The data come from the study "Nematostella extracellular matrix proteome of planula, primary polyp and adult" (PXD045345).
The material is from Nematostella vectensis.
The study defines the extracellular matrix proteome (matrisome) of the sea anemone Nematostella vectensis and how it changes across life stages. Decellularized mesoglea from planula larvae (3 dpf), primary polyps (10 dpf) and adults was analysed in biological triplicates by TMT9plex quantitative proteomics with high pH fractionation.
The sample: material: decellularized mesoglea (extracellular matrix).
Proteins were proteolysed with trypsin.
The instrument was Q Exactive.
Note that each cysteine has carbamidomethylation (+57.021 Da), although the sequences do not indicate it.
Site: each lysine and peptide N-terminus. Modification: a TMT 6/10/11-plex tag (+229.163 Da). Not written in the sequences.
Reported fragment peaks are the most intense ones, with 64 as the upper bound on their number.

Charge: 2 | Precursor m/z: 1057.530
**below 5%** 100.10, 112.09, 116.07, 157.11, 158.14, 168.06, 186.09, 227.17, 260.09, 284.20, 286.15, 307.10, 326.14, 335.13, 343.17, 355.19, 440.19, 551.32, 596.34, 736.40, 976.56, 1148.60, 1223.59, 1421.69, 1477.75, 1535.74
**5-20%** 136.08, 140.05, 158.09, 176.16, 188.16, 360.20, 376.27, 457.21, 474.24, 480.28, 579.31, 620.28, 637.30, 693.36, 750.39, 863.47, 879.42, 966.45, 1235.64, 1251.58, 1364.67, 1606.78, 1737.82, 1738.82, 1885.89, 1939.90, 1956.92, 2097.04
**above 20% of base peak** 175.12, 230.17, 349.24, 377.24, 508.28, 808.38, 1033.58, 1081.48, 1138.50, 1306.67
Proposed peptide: FMANDASDGLLLYNGQR (99%)
Modified residues: only the fixed ones
Chemical formula: C89[13C]4H145N24[15N]O29S
Monoisotopic mass: 2113.0465 Da
Explained intensity: 83%
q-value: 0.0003
Order not fixed by the main ion series: G15-Q16
Fragment assignments:
230.17,cleaved tag
1033.58,y9
377.24,b1
808.38,b5
175.12,y1
508.28,b2
349.24,a1
1306.67,y12
1138.50,b9
1081.48,b8
579.31,b3
879.42,b6
1251.58,b10
637.30,y5
480.28,a2
457.21,y4-17
693.36,b4
360.20,y3
750.39,y6
474.24,y4
136.08,imm(Y)
1364.67,b11
966.45,b7
158.09,y1-17
1606.78,y15
1235.64,y11
863.47,y7
620.28,y5-17
1737.82,y16
112.09,imm(R-17)
1535.74,y14
551.32,a3
1421.69,y13
343.17,y3-17
186.09,int. AN
1223.59,a10
284.20,int. GLL
1148.60,y10
1477.75,b12
260.09,int. SDG
976.56,y8
286.15,y2-17
227.17,int. LL
335.13,int. YNG
157.11,y1-18